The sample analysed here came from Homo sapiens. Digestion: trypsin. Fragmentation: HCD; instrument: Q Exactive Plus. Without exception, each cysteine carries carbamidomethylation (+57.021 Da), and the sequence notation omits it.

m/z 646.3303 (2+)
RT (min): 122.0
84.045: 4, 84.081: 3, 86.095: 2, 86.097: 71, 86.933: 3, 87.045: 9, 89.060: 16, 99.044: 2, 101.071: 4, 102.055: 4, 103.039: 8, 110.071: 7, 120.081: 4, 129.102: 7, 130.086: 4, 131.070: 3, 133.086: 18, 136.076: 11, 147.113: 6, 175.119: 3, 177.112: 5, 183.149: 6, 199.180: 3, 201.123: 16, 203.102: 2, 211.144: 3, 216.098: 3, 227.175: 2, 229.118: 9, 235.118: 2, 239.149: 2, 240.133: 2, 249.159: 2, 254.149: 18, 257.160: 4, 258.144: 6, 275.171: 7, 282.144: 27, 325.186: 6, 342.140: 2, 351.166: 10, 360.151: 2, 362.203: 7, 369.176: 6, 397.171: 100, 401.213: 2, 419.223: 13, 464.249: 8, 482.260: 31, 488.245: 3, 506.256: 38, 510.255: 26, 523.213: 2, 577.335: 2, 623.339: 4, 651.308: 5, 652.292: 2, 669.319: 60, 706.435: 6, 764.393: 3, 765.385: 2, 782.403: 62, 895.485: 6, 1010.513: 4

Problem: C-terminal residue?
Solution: It is lysine (K).

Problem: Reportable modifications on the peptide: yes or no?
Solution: Yes. Modification list: cyclisation to pyroglutamate on the N-terminus.

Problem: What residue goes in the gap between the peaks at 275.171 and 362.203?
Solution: It works out to 87.032, which fits serine (S) (residue mass 87.032).

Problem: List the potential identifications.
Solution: [-17.0265]-QGIDILYSGSQK
Certainty: confident, 99%
Alternative assignments: none

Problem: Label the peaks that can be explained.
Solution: {"147.113": "y1", "275.171": "y2", "362.203": "y3", "419.223": "y4", "506.256": "y5", "669.319": "y6", "782.403": "y7", "895.485": "y8", "1010.513": "y9", "282.144": "b3", "397.171": "b4", "510.255": "b5", "623.339": "b6", "129.102": "y1-H2O", "130.086": "y1-NH3", "257.160": "y2-H2O", "258.144": "y2-NH3", "401.213": "y4-H2O", "488.245": "y5-H2O", "651.308": "y6-H2O", "652.292": "y6-NH3", "764.393": "y7-H2O", "84.045": "a1", "254.149": "a3", "369.176": "a4", "482.260": "a5", "199.180": "internal IL-CO", "201.123": "internal ID-CO", "216.098": "internal SQ", "227.175": "internal IL", "229.118": "internal ID", "360.151": "internal SGSQ", "84.081": "immonium K-NH3", "86.097": "immonium L/I", "101.071": "immonium Q", "136.076": "immonium Y"}

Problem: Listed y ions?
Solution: y1, y2, y3, y4, y5, y6, y7, y8 and y9.

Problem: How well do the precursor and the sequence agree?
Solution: Theory gives m/z 646.3301; the error is then +0.4 ppm.

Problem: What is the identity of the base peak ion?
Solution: The peak at m/z 397.171 is assigned to b4, which represents the first 4 residues (QGID), charge 1+.